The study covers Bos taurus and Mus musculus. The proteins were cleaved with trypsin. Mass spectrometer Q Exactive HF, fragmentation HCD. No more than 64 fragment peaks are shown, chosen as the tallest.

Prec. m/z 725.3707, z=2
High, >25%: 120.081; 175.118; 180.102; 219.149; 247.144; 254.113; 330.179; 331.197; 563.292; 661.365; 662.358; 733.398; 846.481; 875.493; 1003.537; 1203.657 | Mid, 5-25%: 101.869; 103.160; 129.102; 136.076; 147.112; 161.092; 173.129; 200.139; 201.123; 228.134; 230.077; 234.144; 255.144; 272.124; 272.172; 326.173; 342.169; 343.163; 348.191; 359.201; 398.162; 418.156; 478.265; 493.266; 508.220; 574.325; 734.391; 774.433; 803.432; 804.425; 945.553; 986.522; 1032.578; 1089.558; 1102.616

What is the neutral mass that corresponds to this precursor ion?
Evaluating 2 × (m/z − 1.00728) gives 1448.727 Da.

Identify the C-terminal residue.
The residue is arginine (R).

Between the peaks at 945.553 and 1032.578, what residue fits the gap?
Gap of 87.025 observed, consistent with residue mass 87.032 for serine (S).

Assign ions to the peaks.
175.118  y1 +R
272.172  y2 +P
359.201  y3 +S
563.292  y5 +GF
662.358  y6 +V
733.398  y7 +A
846.481  y8 +L
945.553  y9 +V
1032.578  y10 +S
418.156  b4
255.144  y2-NH3
161.092  a2
228.134  internal AVG
120.081  Imm-F

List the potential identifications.
STNDSVLAVGFSPR
Probability: 99%
Probable second peptide in the scan: FVTVQTISGTGALR (2+, m/z 725.41): b2 247.144, b3 348.191, y6 574.325, y7 661.365, y9 875.493, y11 1102.616, y12 1203.657